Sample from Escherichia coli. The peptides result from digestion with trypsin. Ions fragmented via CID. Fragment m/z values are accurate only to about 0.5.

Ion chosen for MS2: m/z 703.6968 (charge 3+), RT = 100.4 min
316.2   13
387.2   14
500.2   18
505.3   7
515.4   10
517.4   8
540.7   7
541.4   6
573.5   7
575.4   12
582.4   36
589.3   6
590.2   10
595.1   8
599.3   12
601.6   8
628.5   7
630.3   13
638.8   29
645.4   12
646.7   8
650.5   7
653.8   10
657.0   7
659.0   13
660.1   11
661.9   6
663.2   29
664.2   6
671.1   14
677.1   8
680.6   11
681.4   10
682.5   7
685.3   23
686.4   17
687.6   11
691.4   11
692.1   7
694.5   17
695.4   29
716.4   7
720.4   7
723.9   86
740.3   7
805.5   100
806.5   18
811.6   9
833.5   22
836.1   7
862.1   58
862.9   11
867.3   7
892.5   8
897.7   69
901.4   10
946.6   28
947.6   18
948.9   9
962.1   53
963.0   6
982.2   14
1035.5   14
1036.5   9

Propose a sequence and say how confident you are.
DAEALYGLLKEEM[Oxidation]GEILAK
Assignment confidence: very high

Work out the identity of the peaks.
630.3 y6, 1035.5 y9, 582.4 y10++, 638.8 y11++, 695.4 y12++, 723.9 y13++, 805.5 y14++, 862.1 y15++, 897.7 y16++, 962.1 y17++, 316.2 b3, 387.2 b4, 500.2 b5, 663.2 b6, 720.4 b7, 740.3 b13++, 982.2 b18++, 645.4 b6-H2O, 833.5 b8 or b15++, 946.6 b17++ or b9, 664.2 b6 M+1, 1036.5 y9 M+1

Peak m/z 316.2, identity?
The ion at m/z 316.2 is b3, corresponding to the first 3 residues (DAE), charge 1+.